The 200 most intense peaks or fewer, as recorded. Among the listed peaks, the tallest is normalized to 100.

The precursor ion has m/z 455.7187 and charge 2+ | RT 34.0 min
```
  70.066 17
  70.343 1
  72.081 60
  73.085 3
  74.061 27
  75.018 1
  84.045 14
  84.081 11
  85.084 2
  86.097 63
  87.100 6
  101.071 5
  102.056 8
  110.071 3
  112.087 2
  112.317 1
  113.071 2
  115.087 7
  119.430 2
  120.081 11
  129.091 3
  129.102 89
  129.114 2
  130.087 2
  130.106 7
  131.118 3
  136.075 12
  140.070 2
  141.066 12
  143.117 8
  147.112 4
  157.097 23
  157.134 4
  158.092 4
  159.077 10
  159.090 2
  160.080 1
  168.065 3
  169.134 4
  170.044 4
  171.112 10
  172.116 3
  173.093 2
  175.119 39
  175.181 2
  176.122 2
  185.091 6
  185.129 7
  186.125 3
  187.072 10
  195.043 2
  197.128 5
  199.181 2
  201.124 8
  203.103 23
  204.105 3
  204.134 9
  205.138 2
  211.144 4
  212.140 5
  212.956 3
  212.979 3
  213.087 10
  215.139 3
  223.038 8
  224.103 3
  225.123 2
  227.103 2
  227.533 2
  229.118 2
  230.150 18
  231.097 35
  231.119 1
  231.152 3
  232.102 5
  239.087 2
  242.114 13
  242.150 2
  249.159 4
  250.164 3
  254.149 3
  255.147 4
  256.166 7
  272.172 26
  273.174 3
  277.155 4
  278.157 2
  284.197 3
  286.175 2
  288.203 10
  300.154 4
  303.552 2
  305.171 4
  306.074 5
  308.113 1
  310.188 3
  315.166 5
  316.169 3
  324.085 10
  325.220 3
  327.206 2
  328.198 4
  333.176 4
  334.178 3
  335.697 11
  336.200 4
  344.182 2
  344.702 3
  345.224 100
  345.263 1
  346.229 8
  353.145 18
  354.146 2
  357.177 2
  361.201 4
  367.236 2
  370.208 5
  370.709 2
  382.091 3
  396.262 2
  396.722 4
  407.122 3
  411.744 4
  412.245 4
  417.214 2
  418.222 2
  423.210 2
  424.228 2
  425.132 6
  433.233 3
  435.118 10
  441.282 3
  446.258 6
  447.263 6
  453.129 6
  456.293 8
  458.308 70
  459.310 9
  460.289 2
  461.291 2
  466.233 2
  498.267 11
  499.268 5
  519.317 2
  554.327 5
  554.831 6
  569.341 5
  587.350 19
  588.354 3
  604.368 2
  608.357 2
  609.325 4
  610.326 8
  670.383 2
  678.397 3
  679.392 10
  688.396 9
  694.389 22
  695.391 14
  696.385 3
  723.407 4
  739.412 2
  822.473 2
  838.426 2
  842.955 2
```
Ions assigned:
m/z 345.22: y3
m/z 458.31: y4
m/z 86.10: Imm-L/I
m/z 175.12: y1
m/z 74.06: Imm-T
m/z 587.35: y5
m/z 84.05: Imm-E-H2O
m/z 335.70: y6-H2O^2
m/z 324.09: b3
m/z 288.20: y2
m/z 435.12: b4-H2O
m/z 688.40: y6
m/z 459.31: y4 13C
m/z 223.04: b2
m/z 102.06: Imm-E
m/z 346.23: y3 13C
m/z 87.10: Imm-L/I 13C
m/z 453.13: b4
m/z 425.13: a4
m/z 569.34: y5-H2O
m/z 306.07: b3-H2O
m/z 158.09: y1-NH3
m/z 328.20: y3-NH3
m/z 336.20: y6-H2O^2 13C
m/z 300.15: internal-ELG
m/z 284.20: internal-LGI
m/z 382.09: internal-C(+47.98)TE
m/z 441.28: y4-NH3
m/z 344.70: y6^2
m/z 588.35: y5 13C
m/z 344.18: internal-TEL
m/z 129.11: Imm-R
m/z 112.09: Imm-R-NH3
m/z 195.04: a2
m/z 176.12: y1 13C
m/z 670.38: y6-H2O
Matches:
1) AC(+47.98)TELGIR [fairly confident, 90%]
Mods: trioxidation on C2; Backbone bonds with an ion: 6 of 7; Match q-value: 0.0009; Order not shown by the fragments: A1-C2

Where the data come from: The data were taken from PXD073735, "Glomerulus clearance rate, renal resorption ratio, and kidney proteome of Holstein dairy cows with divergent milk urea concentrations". The sample is from Bos taurus. The sample: strain: German Holstein; material: kidney cortex and medulla; medium: total mixed ration, 15% crude protein. Proteins were digested with trypsin. Instrument for these spectra: Q Exactive HF.